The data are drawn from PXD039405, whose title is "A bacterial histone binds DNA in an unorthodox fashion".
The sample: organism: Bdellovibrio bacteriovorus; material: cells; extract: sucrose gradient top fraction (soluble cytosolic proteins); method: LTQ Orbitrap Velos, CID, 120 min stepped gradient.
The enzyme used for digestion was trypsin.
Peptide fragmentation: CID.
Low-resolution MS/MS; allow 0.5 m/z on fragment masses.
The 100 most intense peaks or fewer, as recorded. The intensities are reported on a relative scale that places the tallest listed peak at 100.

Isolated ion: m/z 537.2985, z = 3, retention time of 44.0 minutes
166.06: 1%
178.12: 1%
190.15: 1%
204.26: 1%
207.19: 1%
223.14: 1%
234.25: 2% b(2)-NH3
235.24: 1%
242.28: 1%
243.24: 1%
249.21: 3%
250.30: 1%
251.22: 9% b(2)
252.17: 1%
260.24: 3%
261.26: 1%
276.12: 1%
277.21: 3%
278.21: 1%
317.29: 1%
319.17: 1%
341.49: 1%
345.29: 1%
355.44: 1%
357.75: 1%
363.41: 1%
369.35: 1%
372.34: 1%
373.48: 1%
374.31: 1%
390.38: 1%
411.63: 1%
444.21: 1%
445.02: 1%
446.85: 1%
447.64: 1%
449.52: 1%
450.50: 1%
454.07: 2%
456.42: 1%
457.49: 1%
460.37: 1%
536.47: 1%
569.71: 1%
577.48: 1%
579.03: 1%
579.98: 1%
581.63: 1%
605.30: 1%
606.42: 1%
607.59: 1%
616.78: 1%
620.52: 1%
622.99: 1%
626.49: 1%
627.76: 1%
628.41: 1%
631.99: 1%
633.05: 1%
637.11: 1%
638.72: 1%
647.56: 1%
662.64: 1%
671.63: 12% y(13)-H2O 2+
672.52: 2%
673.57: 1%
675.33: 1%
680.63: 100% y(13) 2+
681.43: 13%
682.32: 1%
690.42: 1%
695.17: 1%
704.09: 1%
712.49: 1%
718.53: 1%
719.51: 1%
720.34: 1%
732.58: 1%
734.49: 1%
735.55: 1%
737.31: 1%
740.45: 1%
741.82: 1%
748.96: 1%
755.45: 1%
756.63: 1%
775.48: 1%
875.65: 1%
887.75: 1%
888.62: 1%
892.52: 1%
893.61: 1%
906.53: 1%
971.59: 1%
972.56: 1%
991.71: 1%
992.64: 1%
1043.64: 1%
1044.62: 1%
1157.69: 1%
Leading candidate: IHPTAVVHETAHLGK, 0.99
Theoretical neutral mass: 1608.8736 Da
Mass error: +0.0 ppm
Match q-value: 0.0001
Protein: UDP-3-O-acylglucosamine N-acyltransferase (lpxD, Q6MPA8)
Protein positions: 113-127
Organism: Bdellovibrio bacteriovorus
Order not shown by the fragments: I1-H2, P3-K15